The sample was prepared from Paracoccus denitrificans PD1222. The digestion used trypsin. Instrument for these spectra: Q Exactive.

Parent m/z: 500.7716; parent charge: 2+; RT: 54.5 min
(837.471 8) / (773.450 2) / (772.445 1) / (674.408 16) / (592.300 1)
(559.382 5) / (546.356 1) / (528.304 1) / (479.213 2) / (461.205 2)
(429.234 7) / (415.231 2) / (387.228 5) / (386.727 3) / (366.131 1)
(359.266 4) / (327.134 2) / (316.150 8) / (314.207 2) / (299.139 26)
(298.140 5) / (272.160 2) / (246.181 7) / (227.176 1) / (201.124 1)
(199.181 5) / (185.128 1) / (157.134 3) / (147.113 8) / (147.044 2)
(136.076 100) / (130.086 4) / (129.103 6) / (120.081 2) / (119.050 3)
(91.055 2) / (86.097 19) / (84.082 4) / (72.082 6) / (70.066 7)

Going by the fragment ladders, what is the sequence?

Precursor m/z 500.7716, charge 2+, neutral mass 999.529 Da.

y ladder as read from the C-terminus, with water plus a proton (19.018) as the base:
y1 147.113: +128.095 = K
y2 246.181: +99.068 = V
y3 359.266: +113.085 = L/I
y5 559.382: +200.116 = tentatively L/I + S, or T + V, order unknown
y6 674.408: +115.026 = D
y7 837.471: +163.063 = Y
The last y ion falls 163.06 short of MH+, which corresponds to Y

Reading, N- to C-terminus: YYD{200.116}LVK (unresolved stretches are given as masses). Mass does not tell L from I, so L stands for either.

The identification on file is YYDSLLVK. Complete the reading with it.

SL weighs 200.116, for the gap of 200.116.
Its calculated mass is 999.528 Da, and the precursor gives 999.529.

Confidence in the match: 99%
Peaks accounted for:
y1	147.11
y2	246.18
y3	359.27
y5	559.38
y6	674.41
y7	837.47
b2	327.13
y1-H2O	129.10
y1-NH3	130.09
a2	299.14
LL-CO internal	199.18
SL internal	201.12
LL internal	227.18
DSL-H2O internal	298.14
SLL internal	314.21
DSL internal	316.15
YDS internal	366.13
DSLL internal	429.23
YDSL internal	479.21
immonium V	72.08
immonium K-NH3	84.08
immonium L/I	86.10
immonium Y	136.08